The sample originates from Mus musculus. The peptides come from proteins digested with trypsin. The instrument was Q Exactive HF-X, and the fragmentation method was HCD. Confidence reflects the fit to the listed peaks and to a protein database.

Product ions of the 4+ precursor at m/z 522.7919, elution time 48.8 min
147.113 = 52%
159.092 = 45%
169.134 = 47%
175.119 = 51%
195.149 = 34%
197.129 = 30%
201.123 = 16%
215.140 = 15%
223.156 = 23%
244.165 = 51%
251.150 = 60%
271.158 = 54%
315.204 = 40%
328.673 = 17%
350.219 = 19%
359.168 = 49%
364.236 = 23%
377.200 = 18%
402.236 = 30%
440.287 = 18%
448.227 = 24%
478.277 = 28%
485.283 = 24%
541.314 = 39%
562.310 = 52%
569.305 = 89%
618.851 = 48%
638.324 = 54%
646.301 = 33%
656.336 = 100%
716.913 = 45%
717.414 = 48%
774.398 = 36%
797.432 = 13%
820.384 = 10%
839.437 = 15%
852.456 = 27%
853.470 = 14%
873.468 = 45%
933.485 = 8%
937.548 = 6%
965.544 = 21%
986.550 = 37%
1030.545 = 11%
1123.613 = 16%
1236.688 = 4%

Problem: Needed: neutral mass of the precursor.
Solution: That works out to 2087.138 Da: (m/z − 1.00728) × 4.

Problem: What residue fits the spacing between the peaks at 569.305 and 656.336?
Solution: Delta = 87.031; match: serine (S) (residue mass 87.032).

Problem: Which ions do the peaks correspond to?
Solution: 147.113 y1+, 169.134 internal PV-CO, 197.129 internal PV, 201.123 y2-NH3+, 223.156 internal LH-CO, 251.150 internal LH, 315.204 y3+, 328.673 b6++, 350.219 internal VLH, 359.168 b3+, 364.236 internal LHL, 377.200 b7++, 402.236 y4+, 478.277 y13+++, 541.314 a5+, 562.310 y10++, 569.305 b5+, 618.851 y11++, 638.324 b6-H2O+, 646.301 y6+, 656.336 b6+, 716.913 y13++, 717.414 y13++ 13C, 774.398 y7+, 852.456 b8+, 873.468 y8+, 937.548 a9+, 965.544 b9+, 986.550 y9+, 1123.613 y10+, 1236.688 y11+

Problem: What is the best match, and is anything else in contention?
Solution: DSRPLSPVLHLVKDESPAK
Match probability: 99%
Runners-up: none

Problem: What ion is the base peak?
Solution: m/z 656.336 is b6+: the first 6 residues (DSRPLS), charge 1+.